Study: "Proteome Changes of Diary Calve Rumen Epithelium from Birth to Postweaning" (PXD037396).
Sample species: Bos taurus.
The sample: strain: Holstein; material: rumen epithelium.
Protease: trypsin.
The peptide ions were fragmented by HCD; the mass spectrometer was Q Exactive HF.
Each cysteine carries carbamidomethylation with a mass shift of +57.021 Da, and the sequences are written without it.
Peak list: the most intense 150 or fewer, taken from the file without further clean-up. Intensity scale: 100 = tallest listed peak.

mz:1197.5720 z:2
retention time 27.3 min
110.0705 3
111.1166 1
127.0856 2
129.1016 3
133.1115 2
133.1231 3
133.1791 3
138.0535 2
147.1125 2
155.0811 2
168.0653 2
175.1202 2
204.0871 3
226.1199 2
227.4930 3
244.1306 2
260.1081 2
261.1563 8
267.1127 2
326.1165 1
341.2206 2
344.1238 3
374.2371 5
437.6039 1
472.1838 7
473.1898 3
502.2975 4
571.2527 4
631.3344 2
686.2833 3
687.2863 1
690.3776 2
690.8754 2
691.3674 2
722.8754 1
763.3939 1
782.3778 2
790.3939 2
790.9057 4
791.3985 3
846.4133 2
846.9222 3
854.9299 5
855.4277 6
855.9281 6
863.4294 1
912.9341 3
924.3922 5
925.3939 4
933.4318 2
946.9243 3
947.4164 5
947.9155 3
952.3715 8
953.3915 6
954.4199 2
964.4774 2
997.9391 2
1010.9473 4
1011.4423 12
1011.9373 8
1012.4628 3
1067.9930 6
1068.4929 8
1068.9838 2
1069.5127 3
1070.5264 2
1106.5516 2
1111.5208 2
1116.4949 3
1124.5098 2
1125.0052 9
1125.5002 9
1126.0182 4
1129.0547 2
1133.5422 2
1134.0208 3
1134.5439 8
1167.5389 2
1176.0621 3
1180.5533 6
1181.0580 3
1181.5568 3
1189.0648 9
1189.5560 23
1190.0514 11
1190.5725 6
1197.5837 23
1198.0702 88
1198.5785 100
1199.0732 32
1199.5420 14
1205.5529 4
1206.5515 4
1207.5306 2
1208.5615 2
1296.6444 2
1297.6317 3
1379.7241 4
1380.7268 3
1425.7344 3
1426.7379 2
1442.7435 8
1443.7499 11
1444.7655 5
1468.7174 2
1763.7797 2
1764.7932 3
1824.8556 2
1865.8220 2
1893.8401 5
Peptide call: (-17.03)-QTMQVDEHPRPQTTMEQLNK [0.90]
Molecular formula: C99H160N30O35S2 | Monoisotopic mass: 2393.1104 Da | Precursor error: +8.0 ppm | Bond coverage: 14 of 19 | Precursor neutral mass: 2393.129 Da
Matched peaks: 147.11 y1; 261.16 y2; 374.24 y3; 502.30 y4; 631.33 y5; 863.43 y7; 964.48 y8; 1442.74 y12; 790.39 y13++; 854.93 y14++; 344.12 b3; 472.18 b4; 571.25 b5; 686.28 b6; 952.37 b8; 1205.55 b10; 1763.78 b15; 946.92 b16++; 1010.95 b17++; 1124.51 b19++; 129.10 y1-H2O; 244.13 y2-NH3; 846.41 y7-NH3; 1425.73 y12-NH3; 1133.54 y19-NH3++; 326.12 b3-H2O; 924.39 a8; 1189.06 prec-NH3++; 110.07 imm(H); 473.19 b4 M+1; 687.29 b6 M+1; 855.43 y14++ M+1; 855.93 y14++ M+2; 925.39 a8 M+1; 1189.56 prec-NH3++ M+1; 1190.05 prec-NH3++ M+2; 1206.55 b10 M+1; 1426.74 y12-NH3 M+1; 1443.75 y12 M+1; 1444.77 y12 M+2; 1764.79 b15 M+1